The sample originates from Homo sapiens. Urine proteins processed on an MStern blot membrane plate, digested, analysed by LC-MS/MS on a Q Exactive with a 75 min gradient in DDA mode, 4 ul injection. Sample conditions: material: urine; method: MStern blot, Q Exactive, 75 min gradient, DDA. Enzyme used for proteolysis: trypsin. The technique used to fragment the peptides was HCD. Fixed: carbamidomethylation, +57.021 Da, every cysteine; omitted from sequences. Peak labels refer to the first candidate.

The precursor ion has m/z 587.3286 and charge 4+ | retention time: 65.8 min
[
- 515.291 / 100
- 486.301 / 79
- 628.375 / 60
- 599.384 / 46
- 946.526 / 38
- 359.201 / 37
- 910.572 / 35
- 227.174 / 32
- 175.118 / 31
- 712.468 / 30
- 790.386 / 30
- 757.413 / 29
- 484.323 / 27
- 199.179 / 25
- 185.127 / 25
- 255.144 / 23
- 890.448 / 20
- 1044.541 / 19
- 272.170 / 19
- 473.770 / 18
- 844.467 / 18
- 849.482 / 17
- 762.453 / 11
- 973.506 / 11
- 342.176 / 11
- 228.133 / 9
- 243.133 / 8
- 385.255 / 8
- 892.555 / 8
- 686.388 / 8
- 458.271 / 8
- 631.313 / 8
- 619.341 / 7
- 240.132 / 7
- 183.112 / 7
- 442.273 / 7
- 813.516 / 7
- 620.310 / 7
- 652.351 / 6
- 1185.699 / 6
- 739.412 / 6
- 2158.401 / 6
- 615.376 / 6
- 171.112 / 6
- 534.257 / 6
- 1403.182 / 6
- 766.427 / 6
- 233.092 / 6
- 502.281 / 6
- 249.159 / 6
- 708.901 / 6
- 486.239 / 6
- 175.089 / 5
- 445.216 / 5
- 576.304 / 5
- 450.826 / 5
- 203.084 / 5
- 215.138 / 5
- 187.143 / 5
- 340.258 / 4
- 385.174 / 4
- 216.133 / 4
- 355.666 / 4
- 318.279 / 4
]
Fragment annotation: 175.118 y(1) | 272.170 y(2) | 385.255 y(3) | 486.301 y(4) | 599.384 y(5) | 712.468 y(6) | 813.516 y(7) | 910.572 y(8) | 1185.699 y(10) | 766.427 y(13) 2+ | 185.127 b(2) | 445.216 b(4) | 686.388 b(6) | 255.144 y(2)-NH3 | 892.555 y(8)-H2O
Candidates, best first:
  AIMEKLEMSKFQPTLLTLPR, probability 0.99
Modified residues: none
Bond coverage: 13 of 19
Precursor neutral mass: 2345.285 Da